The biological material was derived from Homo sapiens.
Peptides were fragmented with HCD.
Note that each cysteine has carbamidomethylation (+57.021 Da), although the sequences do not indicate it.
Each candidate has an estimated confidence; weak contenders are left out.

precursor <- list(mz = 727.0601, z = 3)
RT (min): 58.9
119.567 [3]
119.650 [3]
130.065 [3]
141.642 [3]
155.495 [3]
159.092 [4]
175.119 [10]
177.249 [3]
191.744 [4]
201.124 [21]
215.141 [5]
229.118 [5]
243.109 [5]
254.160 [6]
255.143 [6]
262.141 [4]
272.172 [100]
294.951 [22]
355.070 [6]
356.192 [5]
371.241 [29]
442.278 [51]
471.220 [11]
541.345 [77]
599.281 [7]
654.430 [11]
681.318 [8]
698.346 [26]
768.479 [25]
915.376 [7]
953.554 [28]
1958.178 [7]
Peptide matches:
1) DLNQQVWTLQGQNLVAVPR [near certain]
Calculated mass: 2178.1546 Da
Matched intensity: 87%
Source protein: Interleukin-36 gamma (IL36G, Q9NZH8)
Residues: 29-47
Species: Homo sapiens
Precursor neutral mass: 2178.158 Da
Order taken from the database: D1-L2, N3-Q4, W7-Q10, G11-Q12
Annotation: 159.092 imm(W); 175.119 y1; 201.124 a2; 215.141 internal TL; 229.118 b2; 243.109 internal NQ; 254.160 y2-H2O; 255.143 y2-NH3; 272.172 y2; 356.192 internal LNQ; 371.241 y3; 442.278 y4; 471.220 b4; 541.345 y5; 599.281 b5; 654.430 y6; 681.318 b6-NH3; 698.346 b6; 768.479 y7; 953.554 y9